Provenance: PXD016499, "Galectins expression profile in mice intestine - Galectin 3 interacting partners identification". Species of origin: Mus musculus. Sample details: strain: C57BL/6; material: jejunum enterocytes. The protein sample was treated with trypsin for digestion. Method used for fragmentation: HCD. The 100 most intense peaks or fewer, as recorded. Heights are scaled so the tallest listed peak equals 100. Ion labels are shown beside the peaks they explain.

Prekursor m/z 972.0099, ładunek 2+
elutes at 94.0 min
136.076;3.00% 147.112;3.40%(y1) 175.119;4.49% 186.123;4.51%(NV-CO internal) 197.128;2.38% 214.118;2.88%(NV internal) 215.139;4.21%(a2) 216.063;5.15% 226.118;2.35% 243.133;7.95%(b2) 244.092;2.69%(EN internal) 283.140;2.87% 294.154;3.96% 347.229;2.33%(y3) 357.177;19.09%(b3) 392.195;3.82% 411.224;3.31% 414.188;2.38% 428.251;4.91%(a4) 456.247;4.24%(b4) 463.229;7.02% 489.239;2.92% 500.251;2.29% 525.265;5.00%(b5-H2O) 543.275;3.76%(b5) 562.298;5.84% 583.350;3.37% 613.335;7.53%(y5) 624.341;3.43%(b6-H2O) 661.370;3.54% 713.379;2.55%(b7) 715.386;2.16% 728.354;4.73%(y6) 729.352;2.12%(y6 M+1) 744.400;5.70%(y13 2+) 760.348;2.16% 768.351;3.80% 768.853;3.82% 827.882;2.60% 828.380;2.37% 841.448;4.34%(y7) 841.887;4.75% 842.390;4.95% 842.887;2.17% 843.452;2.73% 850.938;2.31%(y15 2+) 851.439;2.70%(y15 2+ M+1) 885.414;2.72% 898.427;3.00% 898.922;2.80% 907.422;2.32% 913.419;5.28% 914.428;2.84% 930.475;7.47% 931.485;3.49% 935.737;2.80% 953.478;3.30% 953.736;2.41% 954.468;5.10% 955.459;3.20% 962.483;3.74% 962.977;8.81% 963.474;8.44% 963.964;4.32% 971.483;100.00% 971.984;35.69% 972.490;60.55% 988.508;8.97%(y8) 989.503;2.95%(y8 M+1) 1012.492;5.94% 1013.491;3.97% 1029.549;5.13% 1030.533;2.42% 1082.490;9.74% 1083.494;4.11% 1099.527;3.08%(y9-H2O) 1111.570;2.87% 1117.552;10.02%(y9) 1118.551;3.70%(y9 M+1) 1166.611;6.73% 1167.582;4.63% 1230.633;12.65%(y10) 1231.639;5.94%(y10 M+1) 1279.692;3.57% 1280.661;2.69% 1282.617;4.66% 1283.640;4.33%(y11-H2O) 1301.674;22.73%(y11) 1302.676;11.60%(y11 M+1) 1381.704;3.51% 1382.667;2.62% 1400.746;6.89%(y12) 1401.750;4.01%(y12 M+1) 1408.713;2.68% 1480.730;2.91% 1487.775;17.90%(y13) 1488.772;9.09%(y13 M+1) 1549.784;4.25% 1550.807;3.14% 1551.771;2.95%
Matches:
1. LENVSVALEFLDHESIK (confident, 99%)
Modifications: none; Elemental formula: C87H139N21O29; Precursor error: +0.3 ppm; Source protein: Filamin-B (Flnb, Q80X90); Protein positions: 77-93; Taxon: Mus musculus; Observed mass: 1942.005 Da